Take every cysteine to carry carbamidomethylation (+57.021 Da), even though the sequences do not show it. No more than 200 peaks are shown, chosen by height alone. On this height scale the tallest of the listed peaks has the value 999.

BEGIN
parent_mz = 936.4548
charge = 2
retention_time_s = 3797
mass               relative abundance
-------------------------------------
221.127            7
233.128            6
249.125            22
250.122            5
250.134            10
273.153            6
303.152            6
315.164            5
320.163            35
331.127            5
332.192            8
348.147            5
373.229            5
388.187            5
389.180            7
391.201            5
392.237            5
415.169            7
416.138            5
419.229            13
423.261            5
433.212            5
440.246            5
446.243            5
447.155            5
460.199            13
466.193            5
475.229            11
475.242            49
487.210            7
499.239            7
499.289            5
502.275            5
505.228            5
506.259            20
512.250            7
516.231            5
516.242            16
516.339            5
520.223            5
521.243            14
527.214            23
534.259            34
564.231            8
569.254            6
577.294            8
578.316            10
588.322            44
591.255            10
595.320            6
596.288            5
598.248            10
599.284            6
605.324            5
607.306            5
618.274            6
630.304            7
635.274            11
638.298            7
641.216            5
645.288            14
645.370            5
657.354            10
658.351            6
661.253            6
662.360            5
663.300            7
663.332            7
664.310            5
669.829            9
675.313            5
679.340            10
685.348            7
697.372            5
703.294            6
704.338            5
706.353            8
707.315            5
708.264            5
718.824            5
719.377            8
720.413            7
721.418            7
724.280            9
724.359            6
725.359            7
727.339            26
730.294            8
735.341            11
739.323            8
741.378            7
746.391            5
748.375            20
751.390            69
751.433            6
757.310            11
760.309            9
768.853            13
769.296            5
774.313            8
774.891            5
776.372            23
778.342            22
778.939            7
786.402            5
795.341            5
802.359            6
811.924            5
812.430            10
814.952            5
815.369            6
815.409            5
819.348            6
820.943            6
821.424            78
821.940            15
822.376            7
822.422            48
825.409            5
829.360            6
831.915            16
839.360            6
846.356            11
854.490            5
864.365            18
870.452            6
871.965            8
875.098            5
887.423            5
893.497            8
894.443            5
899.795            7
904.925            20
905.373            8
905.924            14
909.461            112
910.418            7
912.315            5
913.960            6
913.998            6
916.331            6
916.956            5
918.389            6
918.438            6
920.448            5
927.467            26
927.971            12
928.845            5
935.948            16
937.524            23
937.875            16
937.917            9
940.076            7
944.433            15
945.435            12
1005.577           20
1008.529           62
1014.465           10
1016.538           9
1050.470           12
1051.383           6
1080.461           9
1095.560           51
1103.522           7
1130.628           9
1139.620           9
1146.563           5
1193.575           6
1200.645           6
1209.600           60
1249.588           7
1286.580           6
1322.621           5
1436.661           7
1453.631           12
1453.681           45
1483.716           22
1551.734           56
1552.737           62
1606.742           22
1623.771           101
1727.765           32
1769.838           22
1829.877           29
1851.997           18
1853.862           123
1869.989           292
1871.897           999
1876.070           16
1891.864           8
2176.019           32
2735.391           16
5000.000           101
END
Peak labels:
- y(3) +YHR, 475.242
- y(4) +L, 588.322
- y(5) +Y, 751.390
- y(7) +SA, 909.461
- y(8) +V, 1008.529
- y(9) +S, 1095.560
- y(10) +N, 1209.600
- y(11)(2+) +E, 669.829
- y(12) +D, 1453.681
- y(12)(2+), 727.339
- y(13) +V, 1552.737
- y(14) +A, 1623.771
- b(2) +TF, 249.125
- b(3) +A, 320.163
- b(4) +V, 419.229
- b(5) +D, 534.259
- b(6) +E, 663.300
- b(8) +NS, 864.365
- b(10) +VS, 1050.470
- y(12)-NH3, 1436.661
- y(12)-NH3(2+), 718.824
- y(14)-NH3, 1606.742
- b(5)-H2O, 516.242
- b(6)-H2O, 645.288
- b(7)-NH3, 760.309
- b(8)-H2O, 846.356
- a(2), 221.127
- a(5), 506.259
- parent, 1871.897
- internal ENS, 331.127
- internal FAVD, 433.212
Leading candidate: TFAVDENSVSAYLYHR - firm, 99%
Mass error: +5.4 ppm; Backbone bonds with an ion: 12 of 15; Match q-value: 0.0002; Residues whose order the peaks leave open: T1-F2, Y14-R16

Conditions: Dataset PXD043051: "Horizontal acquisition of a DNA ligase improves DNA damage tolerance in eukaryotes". Biological source: Adineta vaga. Proteins were proteolysed with trypsin. MS used: timsTOF Pro.